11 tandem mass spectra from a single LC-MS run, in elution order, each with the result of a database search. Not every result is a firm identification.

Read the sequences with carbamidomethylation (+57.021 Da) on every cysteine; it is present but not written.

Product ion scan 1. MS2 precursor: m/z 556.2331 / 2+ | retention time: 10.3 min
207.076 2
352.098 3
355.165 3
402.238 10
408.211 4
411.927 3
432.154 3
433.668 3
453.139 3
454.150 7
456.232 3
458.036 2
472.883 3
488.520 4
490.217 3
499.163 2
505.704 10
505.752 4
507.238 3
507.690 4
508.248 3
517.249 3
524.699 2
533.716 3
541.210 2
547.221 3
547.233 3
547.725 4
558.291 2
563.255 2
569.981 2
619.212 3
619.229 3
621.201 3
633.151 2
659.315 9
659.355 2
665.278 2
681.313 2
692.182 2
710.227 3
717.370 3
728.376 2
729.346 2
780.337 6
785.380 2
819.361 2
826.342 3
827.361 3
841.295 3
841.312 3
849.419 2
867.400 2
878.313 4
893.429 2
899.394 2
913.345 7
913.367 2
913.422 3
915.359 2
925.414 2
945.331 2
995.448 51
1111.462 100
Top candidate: TPSS[+79.9663]PCPASK, probability 0.60; else TPS[+79.9663]SPCPASK, probability 0.35
Protein: Inner centromere protein (INCENP, Q9NQS7)
Assigned peaks for the first candidate: y(4) 402.238, y(9)++ 505.704, y(6) 659.315, y(8) 913.345, b(8)-H3PO4 780.337, precursor-NH3++ 547.725, b(8) 878.313, b(6) 710.227, precursor-H2O++ 547.221, b(4) 453.139, b(4)-H3PO4 355.165, precursor-H3PO4++ 507.238

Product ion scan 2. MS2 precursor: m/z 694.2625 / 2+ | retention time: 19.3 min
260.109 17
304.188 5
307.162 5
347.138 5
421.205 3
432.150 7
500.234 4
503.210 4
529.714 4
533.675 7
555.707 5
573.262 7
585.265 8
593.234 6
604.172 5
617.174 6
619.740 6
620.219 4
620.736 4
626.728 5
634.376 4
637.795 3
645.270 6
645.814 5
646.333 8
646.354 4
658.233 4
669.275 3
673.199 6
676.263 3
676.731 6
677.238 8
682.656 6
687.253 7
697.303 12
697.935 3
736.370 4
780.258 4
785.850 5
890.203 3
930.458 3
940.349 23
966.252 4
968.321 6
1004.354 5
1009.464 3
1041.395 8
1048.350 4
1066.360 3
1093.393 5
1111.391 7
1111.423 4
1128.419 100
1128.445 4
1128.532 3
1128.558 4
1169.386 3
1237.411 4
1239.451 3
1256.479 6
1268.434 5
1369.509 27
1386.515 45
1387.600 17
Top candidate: MQSTY[+79.9663]NYNMR, probability 0.95
Elemental formula: C54H83N16O21PS2
Theoretical neutral mass: 1386.5098 Da
Explained intensity: 41%
Protein: Double-stranded RNA-binding protein Staufen homolog 1 (STAU1, O95793)
Assigned peaks: y(8) 1128.419, y(6) 940.349, b(2) 260.109, y(5) 697.303, y(7) 1041.395, y(8)-NH3 1111.391, b(7) 968.321, b(5)-H2O 673.199, y(9)-H2O++ 619.740, precursor-H3PO4++ 645.270, y(9) 1256.479, y(8)-H2O++ 555.707, b(3) 347.138, y(9)-NH3++ 620.219, y(9)-NH3 1239.451

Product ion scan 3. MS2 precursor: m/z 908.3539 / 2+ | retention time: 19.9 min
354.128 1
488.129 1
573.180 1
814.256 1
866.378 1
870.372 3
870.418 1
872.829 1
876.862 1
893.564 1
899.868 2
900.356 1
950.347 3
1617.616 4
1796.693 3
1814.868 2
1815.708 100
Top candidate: TPMY[+79.9663]GSQTPM[+15.9949]YGSGSR, probability 0.15; else TPMYGSQTPM[+15.9949]Y[+79.9663]GSGSR, probability 0.15; else TPMYGSQTPM[+15.9949]YGSGS[+79.9663]R, probability 0.15; else TPMYGSQTPM[+15.9949]YGS[+79.9663]GSR, probability 0.15; else other, probability 0.40
Assigned peaks for the first candidate: precursor 1815.708, y(14) 1617.616, y(8) 870.372, b(4) 573.180

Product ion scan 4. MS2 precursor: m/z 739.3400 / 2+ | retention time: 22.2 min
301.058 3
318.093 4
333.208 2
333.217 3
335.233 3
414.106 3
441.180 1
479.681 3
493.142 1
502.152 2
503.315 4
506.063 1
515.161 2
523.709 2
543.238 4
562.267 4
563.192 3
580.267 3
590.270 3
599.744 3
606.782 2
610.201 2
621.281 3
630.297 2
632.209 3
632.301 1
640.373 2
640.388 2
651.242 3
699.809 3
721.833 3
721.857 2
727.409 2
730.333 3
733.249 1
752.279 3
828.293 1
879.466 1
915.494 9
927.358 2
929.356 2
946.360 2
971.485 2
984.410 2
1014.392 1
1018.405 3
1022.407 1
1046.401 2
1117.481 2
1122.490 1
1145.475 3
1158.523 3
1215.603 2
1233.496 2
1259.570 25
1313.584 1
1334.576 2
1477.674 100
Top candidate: AFTY[+79.9663]STSHAVSVK, probability 0.99
Elemental formula: C63H97N16O23P
Theoretical neutral mass: 1476.6650 Da
Explained intensity: 67%
Protein: Zinc finger protein 121 (ZNF121, P58317)
Assigned peaks: precursor 1477.674, y(11) 1259.570, y(9) 915.494, y(5) 503.315, y(11)-H2O++ 621.281, y(10) 1158.523, precursor-H2O++ 730.333, b(10) 1145.475, y(3) 333.217, b(5)-H2O 632.209, b(4) 563.192, a(9) 1018.405, y(7) 727.409, b(9) 1046.401, a(10) 1117.481, y(11)++ 630.297, b(9)++ 523.709, y(6) 640.373, b(6)-H2O 733.249

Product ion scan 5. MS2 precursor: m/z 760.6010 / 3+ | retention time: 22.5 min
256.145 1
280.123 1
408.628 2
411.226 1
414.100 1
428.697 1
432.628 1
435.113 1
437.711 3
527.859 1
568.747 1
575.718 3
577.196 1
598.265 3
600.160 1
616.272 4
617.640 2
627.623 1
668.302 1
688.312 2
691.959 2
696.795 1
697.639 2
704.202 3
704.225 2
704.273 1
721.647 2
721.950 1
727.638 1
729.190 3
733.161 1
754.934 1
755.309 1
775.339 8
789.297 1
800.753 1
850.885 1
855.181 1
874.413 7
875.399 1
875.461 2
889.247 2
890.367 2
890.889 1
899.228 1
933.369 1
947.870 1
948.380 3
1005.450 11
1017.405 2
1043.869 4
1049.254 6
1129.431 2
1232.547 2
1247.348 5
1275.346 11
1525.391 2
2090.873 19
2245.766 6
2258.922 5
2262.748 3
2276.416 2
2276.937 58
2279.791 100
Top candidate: GHMCY[+79.9663]CCPEMVEY[+79.9663]QKK, probability 0.90
Elemental formula: C88H136N24O33P2S5
Theoretical neutral mass: 2278.7780 Da
Explained intensity: 49%
Protein: Pogo transposable element with ZNF domain (POGZ, Q7Z3K3)
Assigned peaks: precursor 2279.791, b(9) 1275.346, y(7) 1005.450, y(5) 775.339, y(6) 874.413, b(7) 1049.254, a(9) 1247.348, y(9)++ 616.272, y(6)++ 437.711, b(5) 729.190, y(6)-H2O++ 428.697, precursor-NH3+++ 754.934

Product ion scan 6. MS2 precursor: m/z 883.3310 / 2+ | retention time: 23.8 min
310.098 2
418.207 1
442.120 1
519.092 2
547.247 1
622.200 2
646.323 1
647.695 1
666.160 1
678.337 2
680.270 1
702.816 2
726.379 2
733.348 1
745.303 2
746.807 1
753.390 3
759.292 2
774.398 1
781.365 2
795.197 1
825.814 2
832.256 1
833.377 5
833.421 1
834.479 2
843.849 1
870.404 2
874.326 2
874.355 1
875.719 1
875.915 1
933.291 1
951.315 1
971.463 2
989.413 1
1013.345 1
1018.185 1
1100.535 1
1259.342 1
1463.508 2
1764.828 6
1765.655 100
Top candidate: DCY[+79.9663]FETHSVEDAGR, probability 0.90
Elemental formula: C70H101N20O30PS
Theoretical neutral mass: 1764.6451 Da
Explained intensity: 68%
Protein: Tetratricopeptide repeat protein 5 (TTC5, Q8N0Z6)
Assigned peaks: precursor 1765.655, b(11) 1463.508, y(9) 971.463, precursor-H2O++ 874.326, y(13)++ 825.814, y(8) 870.404, b(3) 519.092, y(7) 733.348, b(5) 795.197, b(4) 666.160, y(4) 418.207, y(6) 646.323, y(5) 547.247

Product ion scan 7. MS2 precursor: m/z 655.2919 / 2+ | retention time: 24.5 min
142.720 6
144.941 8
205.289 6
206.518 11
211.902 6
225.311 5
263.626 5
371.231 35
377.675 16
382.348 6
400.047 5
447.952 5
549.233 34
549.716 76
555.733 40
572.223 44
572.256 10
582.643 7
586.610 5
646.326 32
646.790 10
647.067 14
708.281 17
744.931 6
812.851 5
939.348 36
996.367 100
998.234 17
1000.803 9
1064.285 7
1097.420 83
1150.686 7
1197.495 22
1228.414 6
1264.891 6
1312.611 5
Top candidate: LVTGGYDY[+79.9663]DVK, probability 0.50; else LVTGGY[+79.9663]DYDVK, probability 0.40
Protein: WD repeat-containing protein 70 (WDR70, Q9NW82)
Assigned peaks for the first candidate: y(8) 996.367, y(9) 1097.420, y(7) 939.348, b(4) 371.231

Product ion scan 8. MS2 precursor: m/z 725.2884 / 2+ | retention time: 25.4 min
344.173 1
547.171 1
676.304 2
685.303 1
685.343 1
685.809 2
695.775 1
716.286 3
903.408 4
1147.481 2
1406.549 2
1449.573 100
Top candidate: [+42.0106]-MEEDTDY[+79.9663]RIR, probability 0.55; else other, probability 0.45
Assigned peaks: precursor 1449.573, y(6) 903.408, precursor-H2O++ 716.286, precursor-H3PO4++ 676.304, y(8) 1147.481, b(4) 547.171

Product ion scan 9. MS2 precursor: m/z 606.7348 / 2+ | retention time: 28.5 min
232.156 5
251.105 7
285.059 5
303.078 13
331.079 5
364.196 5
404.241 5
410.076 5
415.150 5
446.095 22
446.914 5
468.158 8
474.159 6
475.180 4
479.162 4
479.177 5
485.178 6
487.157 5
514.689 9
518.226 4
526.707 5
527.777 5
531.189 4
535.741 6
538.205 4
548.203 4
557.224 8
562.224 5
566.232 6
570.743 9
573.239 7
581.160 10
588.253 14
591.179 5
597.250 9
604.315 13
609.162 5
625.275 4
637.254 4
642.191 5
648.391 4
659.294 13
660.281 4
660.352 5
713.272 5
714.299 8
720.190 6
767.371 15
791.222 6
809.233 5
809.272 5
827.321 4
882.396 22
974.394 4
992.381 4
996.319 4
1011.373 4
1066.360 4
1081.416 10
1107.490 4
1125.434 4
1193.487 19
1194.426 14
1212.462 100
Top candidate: SY[+79.9663]DYEAWAK, probability 0.98
Elemental formula: C53H70N11O20P
Theoretical neutral mass: 1211.4536 Da
Explained intensity: 41%
Protein: RNA polymerase II-associated protein 3 (RPAP3, Q9H6T3)
Assigned peaks: precursor 1212.462, y(7) 882.396, b(3) 446.095, y(6) 767.371, y(5) 604.315, a(2) 303.078, b(6)-H2O 791.222, b(5)-H2O 720.190, b(6) 809.233, int DYEA 479.177, b(4) 609.162, b(8) 1066.360, y(8) 1125.434

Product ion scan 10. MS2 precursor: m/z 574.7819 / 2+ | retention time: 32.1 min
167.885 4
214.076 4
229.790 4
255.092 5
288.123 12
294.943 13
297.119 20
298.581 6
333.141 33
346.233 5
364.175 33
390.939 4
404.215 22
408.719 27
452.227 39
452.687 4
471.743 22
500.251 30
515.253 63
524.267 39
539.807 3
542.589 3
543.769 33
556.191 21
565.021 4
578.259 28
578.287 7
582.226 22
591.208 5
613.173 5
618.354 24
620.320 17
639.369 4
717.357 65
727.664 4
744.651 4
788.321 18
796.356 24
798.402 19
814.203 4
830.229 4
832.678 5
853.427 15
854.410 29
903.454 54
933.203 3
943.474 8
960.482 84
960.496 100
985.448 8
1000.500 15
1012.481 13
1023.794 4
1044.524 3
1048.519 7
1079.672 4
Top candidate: TSGSVY[+79.9663]ITLK, probability 0.98
Elemental formula: C48H82N11O19P
Theoretical neutral mass: 1147.5526 Da
Explained intensity: 44%
Protein: Signal recognition particle 14 kDa protein (SRP14, P37108)
Assigned peaks: y(8) 960.482, y(5) 717.357, y(9)-H2O++ 515.253, y(7) 903.454, y(7)++ 452.227, y(9)++ 524.267, b(4) 333.141, y(6)++ 408.719, y(8)-H2O++ 471.743, y(6)-H2O 798.402, b(7) 788.321

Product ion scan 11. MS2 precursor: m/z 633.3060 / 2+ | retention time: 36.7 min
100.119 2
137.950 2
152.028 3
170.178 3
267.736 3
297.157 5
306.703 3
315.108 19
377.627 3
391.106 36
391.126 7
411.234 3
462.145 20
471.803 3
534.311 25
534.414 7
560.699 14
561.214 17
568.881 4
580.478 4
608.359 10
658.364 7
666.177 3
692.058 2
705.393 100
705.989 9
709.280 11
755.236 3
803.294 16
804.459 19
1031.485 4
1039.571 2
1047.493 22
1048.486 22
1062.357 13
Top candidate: AFY[+79.9663]VPAQYVK, probability 0.90
Elemental formula: C59H85N12O17P
Theoretical neutral mass: 1264.5893 Da
Explained intensity: 51%
Protein: Rho GTPase-activating protein 12 (ARHGAP12, Q8IWW6)
Assigned peaks: y(6) 705.393, int FY[+79.9663] 391.106, y(8) 1047.493, b(3) 462.145, y(7) 804.459, b(4) 561.214, int PAQ 297.157

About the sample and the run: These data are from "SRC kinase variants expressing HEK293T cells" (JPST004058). The sample analysed here came from Homo sapiens. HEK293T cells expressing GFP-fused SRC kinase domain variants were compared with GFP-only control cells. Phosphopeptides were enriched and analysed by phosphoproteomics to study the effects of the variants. Conditions of this sample: strain: HEK293T; material: cell lysate; extract: TiO2 phosphopeptide enrichment. Protease used: trypsin.